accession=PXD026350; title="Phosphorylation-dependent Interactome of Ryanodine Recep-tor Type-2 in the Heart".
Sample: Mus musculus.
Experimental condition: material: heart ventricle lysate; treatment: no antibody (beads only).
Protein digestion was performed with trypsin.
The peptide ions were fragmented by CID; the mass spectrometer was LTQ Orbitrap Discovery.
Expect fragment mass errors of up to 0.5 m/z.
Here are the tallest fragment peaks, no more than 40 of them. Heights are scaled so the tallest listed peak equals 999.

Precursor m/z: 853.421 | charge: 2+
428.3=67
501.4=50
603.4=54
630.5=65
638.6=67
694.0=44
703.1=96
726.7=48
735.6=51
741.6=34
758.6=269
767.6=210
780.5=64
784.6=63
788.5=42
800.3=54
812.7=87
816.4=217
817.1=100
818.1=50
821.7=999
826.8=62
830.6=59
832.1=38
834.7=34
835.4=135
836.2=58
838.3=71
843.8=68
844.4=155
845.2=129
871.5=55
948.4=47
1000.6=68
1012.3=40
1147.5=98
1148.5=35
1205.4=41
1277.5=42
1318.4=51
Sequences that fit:
#1 (+57.02)-DEEKM(+15.99)EIQEIQLK (0.45)
#2 (+57.02)-DEEKM(+15.99)ELQEIQLK (0.45)
Ions assigned, taking the likeliest candidate:
| m/z | ion |
|---|---|
| 758.6 | y6 |
| 767.6 | y12^2+ |
| 844.4 | prec-18^2+ |
| 835.4 | b6 |
| 1147.5 | y9 |
| 703.1 | y11^2+ |
| 1000.6 | y8 |
| 638.6 | y10^2+ |
| 630.5 | y5 |
| 871.5 | y7 |
| 501.4 | y4 |
| 948.4 | b7 |
| 1205.4 | b9 |
| 1148.5 | y9 isotope |
| 741.6 | y6-17 |